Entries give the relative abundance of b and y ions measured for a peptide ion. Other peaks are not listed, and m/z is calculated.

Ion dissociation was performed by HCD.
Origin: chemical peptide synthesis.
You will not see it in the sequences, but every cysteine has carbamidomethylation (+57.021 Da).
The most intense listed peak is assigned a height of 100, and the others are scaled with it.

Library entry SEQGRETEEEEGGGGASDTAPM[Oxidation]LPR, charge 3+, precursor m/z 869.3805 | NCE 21
272.172  29 y(2)+; 315.176  29 y(5)++; 629.344  100 y(5)+; 651.809  14 y(14)++; 700.381  29 y(6)+
738.298  29 b(14)++; 766.808  29 b(15)++; 801.429  29 y(7)+; 802.327  57 b(16)++; 845.843  29 b(17)++
903.356  29 b(18)++; 916.456  29 y(8)+; 953.880  29 b(19)++; 989.399  43 b(20)++; 1003.488  57 y(9)+
1167.985  14 b(23)++

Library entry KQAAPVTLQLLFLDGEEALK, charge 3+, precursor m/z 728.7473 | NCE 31
147.113  15 y(1)+; 248.648  2 b(5)++; 257.161  2 b(2)+; 260.197  11 y(2)+; 298.182  9 b(6)++
328.198  6 b(3)+; 331.234  14 y(3)+; 348.706  8 b(7)++; 399.235  46 b(4)+; 405.248  17 b(8)++
460.277  19 y(4)+; 469.277  39 b(9)++; 496.288  1 b(5)+; 511.264  2 y(9)++; 525.819  38 b(10)++
582.361  9 b(11)++; 589.319  7 y(5)+; 595.356  27 b(6)+; 646.341  50 y(6)+; 655.895  3 b(12)++
696.404  55 b(7)+; 761.368  79 y(7)+; 809.488  26 b(8)+; 874.452  72 y(8)+; 937.547  53 b(9)+
1021.520  100 y(9)+; 1050.631  27 b(10)+; 1134.604  43 y(10)+; 1163.715  10 b(11)+; 1247.688  15 y(11)+
1310.783  2 b(12)+; 1375.747  2 y(12)+

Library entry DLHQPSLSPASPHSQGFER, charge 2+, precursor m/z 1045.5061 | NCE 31
175.119  4 y(1)+; 366.177  63 b(3)+; 494.236  56 b(4)+; 508.251  4 y(4)+; 591.289  1 b(5)+
606.791  2 y(11)++; 636.310  3 y(5)+; 650.307  2 y(12)++; 678.321  3 b(6)+; 723.342  5 y(6)+
791.405  4 b(7)+; 798.892  5 y(15)++; 862.921  2 y(16)++; 878.437  5 b(8)+; 931.451  10 y(17)++
957.454  15 y(8)+; 958.450  5 b(18)++; 987.993  3 y(18)++; 1044.486  6 y(9)+; 1046.526  2 b(10)+
1133.559  2 b(11)+; 1212.576  34 y(11)+; 1299.608  20 y(12)+; 1367.670  1 b(13)+; 1412.692  4 y(13)+
1499.724  6 y(14)+; 1596.776  100 y(15)+; 1724.835  7 y(16)+

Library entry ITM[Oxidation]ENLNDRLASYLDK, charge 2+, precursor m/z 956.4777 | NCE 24
147.113  34 y(1)+; 262.140  41 y(2)+; 375.224  46 y(3)+; 538.287  29 y(4)+; 625.319  32 y(5)+
711.373  30 y(12)++; 718.344  10 b(6)+; 769.369  11 b(13)++; 825.911  18 b(14)++; 849.412  39 y(14)++
883.425  100 b(15)++; 899.936  30 y(15)++; 965.541  64 y(8)+; 1287.636  36 b(11)+; 1374.668  17 b(12)+
1537.732  17 b(13)+; 1650.816  17 b(14)+

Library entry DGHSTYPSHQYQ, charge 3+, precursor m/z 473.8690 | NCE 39
147.076  100 y(1)+; 310.115  36 b(3)+; 397.147  12 b(4)+; 491.704  3 b(9)++; 498.194  14 b(5)+
575.257  2 y(4)+; 661.258  7 b(6)+; 759.342  3 y(6)+; 845.342  3 b(8)+

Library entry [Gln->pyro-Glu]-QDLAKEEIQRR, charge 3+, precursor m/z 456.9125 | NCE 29
175.119  8 y(1)+; 227.066  4 b(2)+; 230.143  2 y(3)++; 286.685  19 y(4)++; 340.150  17 b(3)+
351.206  14 y(5)++; 411.187  3 b(4)+; 415.728  47 y(6)++; 479.775  89 y(7)++; 515.294  100 y(8)++
571.836  12 y(9)++; 597.809  4 b(10)++; 629.349  1 y(10)++; 668.325  4 b(6)+; 797.368  6 b(7)+

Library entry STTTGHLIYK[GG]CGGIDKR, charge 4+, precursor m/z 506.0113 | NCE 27
175.119  2 y(1)+; 189.087  15 b(2)+; 303.214  15 y(2)+; 403.203  3 y(7)++; 404.205  1 y(9)+++
418.241  2 y(3)+; 479.594  2 y(11)+++; 524.272  5 y(8)++; 525.280  6 y(12)+++; 544.288  10 y(13)+++
577.970  20 y(14)+++; 605.803  17 y(9)++; 611.653  100 y(15)+++; 645.335  16 y(16)+++; 662.346  13 y(10)++
718.888  10 y(11)++; 787.417  3 y(12)++; 805.398  7 y(7)+; 815.928  8 y(13)++; 866.452  2 y(14)++

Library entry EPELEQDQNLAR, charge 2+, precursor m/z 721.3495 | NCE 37
175.119  44 y(1)+; 227.103  26 b(2)+; 246.156  36 y(2)+; 356.145  5 b(3)+; 359.240  18 y(3)+
469.229  3 b(4)+; 473.283  25 y(4)+; 601.342  90 y(5)+; 716.369  62 y(6)+; 844.427  100 y(7)+
973.470  92 y(8)+; 1086.554  38 y(9)+; 1215.596  20 y(10)+

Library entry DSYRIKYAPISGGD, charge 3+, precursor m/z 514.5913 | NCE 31
134.045  100 y(1)+; 191.066  65 y(2)+; 203.066  5 b(2)+; 248.088  23 y(3)+; 335.120  19 y(4)+
463.740  3 b(7)++; 499.259  42 b(8)++; 522.231  8 b(4)+; 545.257  7 y(6)+; 547.785  21 b(9)++
604.327  24 b(10)++; 635.315  10 b(5)+; 647.843  8 b(11)++; 676.354  12 b(12)++; 704.865  7 b(13)++
763.410  6 b(6)+; 926.473  4 b(7)+; 997.510  16 b(8)+

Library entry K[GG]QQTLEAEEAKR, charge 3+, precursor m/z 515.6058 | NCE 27
175.119  21 y(1)+; 252.150  8 y(4)++; 300.659  7 b(4)++; 303.214  12 y(2)+; 316.672  19 y(5)++
352.190  72 y(6)++; 357.201  8 b(5)++; 371.204  12 b(2)+; 374.251  31 y(3)+; 416.712  24 y(7)++
421.722  23 b(6)++; 457.241  9 b(7)++; 473.254  14 y(8)++; 499.262  17 b(3)+; 503.294  67 y(4)+
523.777  15 y(9)++; 587.807  51 y(10)++; 600.310  60 b(4)+; 632.336  66 y(5)+; 651.836  28 y(11)++
703.373  100 y(6)+; 713.394  47 b(5)+; 832.416  82 y(7)+; 842.437  44 b(6)+; 913.474  18 b(7)+

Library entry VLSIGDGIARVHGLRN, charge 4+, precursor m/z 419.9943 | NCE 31
213.160  6 b(2)+; 364.884  1 y(10)+++; 422.234  2 y(12)+++; 459.267  2 y(4)+; 459.928  2 y(13)+++
461.770  7 y(8)++; 518.312  2 y(9)++; 546.823  25 y(10)++; 596.326  2 y(5)+; 604.336  9 y(11)++
632.847  100 y(12)++; 689.389  8 y(13)++; 732.905  9 y(14)++

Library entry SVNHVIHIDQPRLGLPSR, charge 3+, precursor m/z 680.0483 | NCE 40
175.119  77 y(1)+; 187.108  19 b(2)+; 262.151  3 y(2)+; 301.151  5 b(3)+; 359.204  24 y(3)+
394.214  2 b(7)++; 399.751  3 y(7)++; 438.210  49 b(4)+; 448.277  11 y(8)++; 472.288  4 y(4)+
508.270  2 b(9)++; 512.307  100 y(9)++; 529.309  18 y(5)+; 537.278  23 b(5)+; 569.820  15 y(10)++
626.362  23 y(11)++; 642.393  18 y(6)+; 650.362  6 b(6)+; 694.891  56 y(12)++; 751.434  81 y(13)++
787.421  3 b(7)+; 800.968  35 y(14)++; 869.497  8 y(15)++; 895.547  5 y(8)+; 900.505  2 b(8)+
926.519  5 y(16)++; 1015.532  2 b(9)+; 1023.606  6 y(9)+; 1138.633  2 y(10)+